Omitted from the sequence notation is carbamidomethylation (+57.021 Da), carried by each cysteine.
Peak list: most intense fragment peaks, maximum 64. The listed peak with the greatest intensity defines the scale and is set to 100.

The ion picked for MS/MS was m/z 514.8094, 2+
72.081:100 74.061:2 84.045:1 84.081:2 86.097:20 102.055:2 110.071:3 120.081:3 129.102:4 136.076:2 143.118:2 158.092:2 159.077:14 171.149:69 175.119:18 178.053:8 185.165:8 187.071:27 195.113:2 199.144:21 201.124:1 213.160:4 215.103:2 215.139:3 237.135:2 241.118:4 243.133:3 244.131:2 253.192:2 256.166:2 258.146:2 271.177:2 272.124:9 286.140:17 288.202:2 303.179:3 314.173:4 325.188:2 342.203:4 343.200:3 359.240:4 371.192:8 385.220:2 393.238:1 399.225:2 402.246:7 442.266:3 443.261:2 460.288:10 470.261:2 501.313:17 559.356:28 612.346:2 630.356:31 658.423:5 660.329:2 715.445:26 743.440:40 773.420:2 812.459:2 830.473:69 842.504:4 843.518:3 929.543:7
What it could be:
1. VVDGVVTALR, 99%
Modifications: none
Mass error: +1.6 ppm
Protein match: Thioredoxin reductase (RAM_21455, A0A9R0NY33)
Location: 191-200
Organism: Amycolatopsis mediterranei
Stretches of unproven order: none
Peak identities:
175.119,y1
288.202,y2
359.240,y3
460.288,y4
559.356,y5
658.423,y6
715.445,y7
830.473,y8
929.543,y9
199.144,b2
314.173,b3
371.192,b4
470.261,b5
158.092,y1-NH3
271.177,y2-NH3
443.261,y4-NH3
812.459,y8-H2O
171.149,a2
343.200,a4
442.266,a5
201.124,int. VT
215.103,int. VD
256.166,int. GVV
272.124,int. VDG
72.081,immonium V
74.061,immonium T
86.097,immonium L/I
Probably co-isolated: DAVLEVVQR, charge 2, m/z 514.79; its peaks: b2 187.071, b3 286.140, y2 303.179, b4 399.225, y3 402.246, y4 501.313, y5 630.356, y6 743.440, y7 842.504

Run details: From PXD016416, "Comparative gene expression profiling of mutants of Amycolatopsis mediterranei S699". The sample was taken from Amycolatopsis mediterranei S699. Conditions of this sample: material: cells. The peptides come from proteins digested with trypsin. What were the spectra measured on? Q Exactive.